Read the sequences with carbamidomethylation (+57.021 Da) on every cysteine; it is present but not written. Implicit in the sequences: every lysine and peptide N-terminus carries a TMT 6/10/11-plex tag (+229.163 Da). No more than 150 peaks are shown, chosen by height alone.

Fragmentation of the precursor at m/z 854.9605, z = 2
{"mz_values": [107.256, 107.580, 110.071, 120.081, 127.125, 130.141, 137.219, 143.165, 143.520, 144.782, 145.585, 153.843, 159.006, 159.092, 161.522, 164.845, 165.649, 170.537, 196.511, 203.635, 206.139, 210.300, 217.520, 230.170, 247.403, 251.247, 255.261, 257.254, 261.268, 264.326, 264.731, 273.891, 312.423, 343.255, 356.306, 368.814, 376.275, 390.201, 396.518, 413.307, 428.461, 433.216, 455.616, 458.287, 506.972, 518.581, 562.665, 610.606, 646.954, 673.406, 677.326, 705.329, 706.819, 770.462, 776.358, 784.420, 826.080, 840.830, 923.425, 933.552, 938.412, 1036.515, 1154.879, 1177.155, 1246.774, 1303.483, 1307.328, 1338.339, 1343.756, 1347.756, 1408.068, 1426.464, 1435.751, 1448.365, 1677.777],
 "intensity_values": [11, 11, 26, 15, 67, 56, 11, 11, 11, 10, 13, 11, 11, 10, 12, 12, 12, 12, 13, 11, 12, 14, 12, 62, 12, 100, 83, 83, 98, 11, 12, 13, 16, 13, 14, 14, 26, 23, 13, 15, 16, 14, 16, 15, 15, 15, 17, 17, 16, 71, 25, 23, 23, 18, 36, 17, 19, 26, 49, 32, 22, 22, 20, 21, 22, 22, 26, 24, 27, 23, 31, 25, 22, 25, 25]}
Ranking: {"CWEAFLPEAK": "99%"}
PTMs: only the fixed ones
Elemental formula: C74[13C]8H123N15[15N]2O20S
Matched intensity: 28%
Bond coverage: 6 of 9
Taxon: Mytilus galloprovincialis
Neutral mass: 1707.906 Da
Order not shown by the fragments: W2-E3, P7-A9
Ion assignments:
y1 376.28
y4 673.41
y6 933.55
b1 390.20
b3 705.33
b4 776.36
b5 923.43
b6 1036.52
a3 677.33
F immonium 120.08
W immonium 159.09
tag ion 230.17
reporter ion 127.13
reporter ion 130.14

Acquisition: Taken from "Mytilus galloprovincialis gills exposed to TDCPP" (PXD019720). The biological material was derived from Mytilus galloprovincialis. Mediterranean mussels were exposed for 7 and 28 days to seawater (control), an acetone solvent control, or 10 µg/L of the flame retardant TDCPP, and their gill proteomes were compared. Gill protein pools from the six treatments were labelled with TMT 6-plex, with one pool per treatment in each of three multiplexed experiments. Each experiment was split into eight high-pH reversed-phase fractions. Sample details: run type: fraction series; material: gills; mixed conditions: control, solvent control (acetone) and TDCPP 10 µg/L at 7 and 28 days; extract: high pH reversed-phase peptide fraction; fraction: fraction 6. Proteins were cut into peptides with trypsin. The data come from LTQ Orbitrap Elite.